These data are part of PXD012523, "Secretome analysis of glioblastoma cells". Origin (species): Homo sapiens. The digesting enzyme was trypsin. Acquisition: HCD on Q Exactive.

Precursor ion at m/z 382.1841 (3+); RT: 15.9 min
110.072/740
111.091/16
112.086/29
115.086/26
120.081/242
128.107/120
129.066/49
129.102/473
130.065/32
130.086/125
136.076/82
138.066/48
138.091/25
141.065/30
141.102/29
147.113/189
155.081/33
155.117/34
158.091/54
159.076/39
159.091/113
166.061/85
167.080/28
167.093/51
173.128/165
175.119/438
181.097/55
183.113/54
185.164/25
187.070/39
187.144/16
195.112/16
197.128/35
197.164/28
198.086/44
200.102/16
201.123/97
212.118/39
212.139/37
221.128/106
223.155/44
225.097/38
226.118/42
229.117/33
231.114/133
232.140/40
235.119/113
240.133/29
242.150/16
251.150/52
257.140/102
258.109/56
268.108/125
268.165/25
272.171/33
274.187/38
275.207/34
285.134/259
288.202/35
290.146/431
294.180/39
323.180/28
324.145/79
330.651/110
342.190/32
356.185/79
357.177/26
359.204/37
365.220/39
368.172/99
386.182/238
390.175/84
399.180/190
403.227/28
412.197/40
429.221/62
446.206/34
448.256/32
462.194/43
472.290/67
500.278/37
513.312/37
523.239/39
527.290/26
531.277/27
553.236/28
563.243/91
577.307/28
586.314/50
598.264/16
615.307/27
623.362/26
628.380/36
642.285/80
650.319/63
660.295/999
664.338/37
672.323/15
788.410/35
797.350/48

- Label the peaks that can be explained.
  175.119 y1 | 290.146 y2 | 462.194 y4 | 563.243 y5 | 660.295 y6 | 330.651 y6^2 | 797.350 y7 | 399.180 y7^2 | 523.239 y9^2 | 201.123 b2 | 158.091 y1-NH3 | 642.285 y6-H2O | 390.175 y7-H2O^2 | 183.113 b2-H2O | 173.128 a2 | 141.065 internal TG-H2O | 159.076 internal TG | 235.119 internal HP | 257.140 internal FH-CO | 285.134 internal FH | 368.172 internal TFH-H2O | 386.182 internal TFH | 110.072 imm(H) | 112.086 imm(R-NH3) | 120.081 imm(F)

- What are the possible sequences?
  VTFHPTGDDR (confidence 99%)

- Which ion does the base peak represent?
  You are looking at y6 at m/z 660.295, which corresponds to the last 6 residues (PTGDDR), charge 1+.

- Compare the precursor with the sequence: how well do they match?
  Expected m/z 382.1842; deviation -0.4 ppm.